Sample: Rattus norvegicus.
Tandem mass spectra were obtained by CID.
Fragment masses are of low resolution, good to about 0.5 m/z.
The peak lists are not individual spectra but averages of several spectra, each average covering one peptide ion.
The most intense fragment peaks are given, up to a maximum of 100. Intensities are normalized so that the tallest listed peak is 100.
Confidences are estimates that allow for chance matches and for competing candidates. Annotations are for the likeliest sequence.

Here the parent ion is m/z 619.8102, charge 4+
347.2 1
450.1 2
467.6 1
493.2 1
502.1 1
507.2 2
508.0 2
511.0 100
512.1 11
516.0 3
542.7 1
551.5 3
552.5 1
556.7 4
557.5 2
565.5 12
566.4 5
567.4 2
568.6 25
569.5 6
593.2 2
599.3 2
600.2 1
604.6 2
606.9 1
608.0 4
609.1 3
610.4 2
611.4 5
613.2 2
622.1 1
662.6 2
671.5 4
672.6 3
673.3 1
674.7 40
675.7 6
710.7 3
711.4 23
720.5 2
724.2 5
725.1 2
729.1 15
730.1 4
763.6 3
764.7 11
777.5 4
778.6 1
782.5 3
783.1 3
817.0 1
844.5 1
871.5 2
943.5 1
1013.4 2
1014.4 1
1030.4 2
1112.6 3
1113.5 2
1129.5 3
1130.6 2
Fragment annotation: 777.5 y(7), 511.0 y(9)(2+), 568.6 y(10)(2+), 674.7 y(12)(2+), 724.2 y(13)(2+), 1129.5 b(8), 565.5 b(8)(2+), 671.5 b(10)(2+), 729.1 b(11)(2+), 1013.4 b(7)-NH3, 778.6 y(7)+i, 1014.4 b(7)-NH3+i, 1130.6 b(8)+i
Possible sequences: {"WC(+57.02)DRPEWVLVDSRPFASLSR": 0.99}
Formula: C111H166N32O31S; Calculated monoisotopic mass: 2475.2117 Da; Cleavages seen: 5 of 19; Residues whose order the peaks leave open: W1-W7, L9-V10, S12-R13, P14-R20